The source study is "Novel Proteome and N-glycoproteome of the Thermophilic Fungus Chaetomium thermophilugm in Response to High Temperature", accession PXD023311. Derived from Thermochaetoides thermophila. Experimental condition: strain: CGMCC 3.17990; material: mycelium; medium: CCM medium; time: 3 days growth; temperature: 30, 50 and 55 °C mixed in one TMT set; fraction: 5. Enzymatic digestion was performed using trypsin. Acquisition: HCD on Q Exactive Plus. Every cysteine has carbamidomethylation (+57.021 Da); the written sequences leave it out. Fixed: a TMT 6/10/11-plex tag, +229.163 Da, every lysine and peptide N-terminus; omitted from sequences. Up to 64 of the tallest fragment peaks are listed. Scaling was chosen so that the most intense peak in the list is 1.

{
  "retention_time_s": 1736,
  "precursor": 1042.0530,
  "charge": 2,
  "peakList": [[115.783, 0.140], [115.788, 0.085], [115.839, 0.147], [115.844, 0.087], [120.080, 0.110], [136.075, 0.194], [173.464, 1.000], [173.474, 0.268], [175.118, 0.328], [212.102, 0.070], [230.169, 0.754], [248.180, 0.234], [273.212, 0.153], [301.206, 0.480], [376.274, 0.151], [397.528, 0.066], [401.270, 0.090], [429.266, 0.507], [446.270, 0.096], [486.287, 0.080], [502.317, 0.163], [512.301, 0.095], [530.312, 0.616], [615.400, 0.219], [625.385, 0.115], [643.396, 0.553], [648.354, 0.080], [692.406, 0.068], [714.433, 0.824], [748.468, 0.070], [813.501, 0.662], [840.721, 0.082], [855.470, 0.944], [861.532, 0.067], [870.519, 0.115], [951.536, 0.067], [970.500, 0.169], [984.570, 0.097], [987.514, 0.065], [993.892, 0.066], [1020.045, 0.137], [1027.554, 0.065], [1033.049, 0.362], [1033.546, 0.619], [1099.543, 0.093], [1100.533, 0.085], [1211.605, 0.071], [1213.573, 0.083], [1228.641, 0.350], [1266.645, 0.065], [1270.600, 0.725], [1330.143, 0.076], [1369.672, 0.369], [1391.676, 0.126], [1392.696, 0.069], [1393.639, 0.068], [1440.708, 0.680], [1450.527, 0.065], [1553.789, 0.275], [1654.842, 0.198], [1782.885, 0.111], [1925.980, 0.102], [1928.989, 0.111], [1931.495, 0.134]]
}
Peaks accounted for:
855.470: y7
714.433: b5
230.169: tag ion
1270.600: y11
1440.708: y13
813.501: b6
1033.546: p-NH3²⁺
530.312: b3
643.396: b4
429.266: b2
301.206: b1
1369.672: y12
1033.049: p-H2O²⁺
1228.641: b10
175.118: y1
1553.789: y14
615.400: a4
1654.842: y15
136.075: Y immonium
970.500: y8
502.317: a3
273.212: a1
625.385: b4-H2O
870.519: b7
1782.885: y16
120.080: F immonium
984.570: b8
446.270: y4
512.301: b3-H2O
1099.543: y9
401.270: a2
1213.573: y10
1211.605: b10-NH3
692.406: y6
Rank 1: AQTIAVGNEDYFVSALR
ID confidence: 99%
Close rivals: none
Chemical formula: C90[13C]4H148N23[15N]O29; Monoisotopic mass: 2082.0949 Da; Intensity explained: 74%; Backbone bonds with an ion: 13 of 16; Protein: Uncharacterized protein (CTHT_0025180, G0S5W6); Protein positions: 703-719; Neutral mass: 2082.091 Da